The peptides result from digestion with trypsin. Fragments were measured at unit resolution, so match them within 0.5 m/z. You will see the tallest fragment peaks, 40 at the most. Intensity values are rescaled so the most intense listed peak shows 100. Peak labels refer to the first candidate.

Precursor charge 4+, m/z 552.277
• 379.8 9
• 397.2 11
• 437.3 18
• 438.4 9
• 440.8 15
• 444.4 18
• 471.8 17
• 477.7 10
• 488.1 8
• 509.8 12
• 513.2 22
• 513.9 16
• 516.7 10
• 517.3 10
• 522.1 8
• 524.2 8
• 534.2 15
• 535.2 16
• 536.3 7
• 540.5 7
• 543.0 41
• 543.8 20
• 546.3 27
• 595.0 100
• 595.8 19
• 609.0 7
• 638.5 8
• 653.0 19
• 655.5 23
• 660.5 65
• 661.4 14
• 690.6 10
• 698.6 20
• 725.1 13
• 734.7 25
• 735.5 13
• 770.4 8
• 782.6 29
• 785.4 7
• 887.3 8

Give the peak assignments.
y9++ at 513.2; y10++ at 595.0; y10+++ at 397.2; y11++ at 660.5; y11+++ at 440.8; y12++ at 725.1; y13++ at 782.6; y13+++ at 522.1; y18+++ at 698.6; b7++ at 379.8; b8+ at 887.3; b8++ at 444.4; b9++ at 509.8; b17+++ at 638.5

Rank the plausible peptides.
1) IKSEGQDEMYAAHPLLEFK 0.99

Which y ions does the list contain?
y9, y10, y11, y12, y13 and y18.

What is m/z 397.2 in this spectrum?
The ion at m/z 397.2 is y10+++, corresponding to the last 10 residues (YAAHPLLEFK), charge 3+.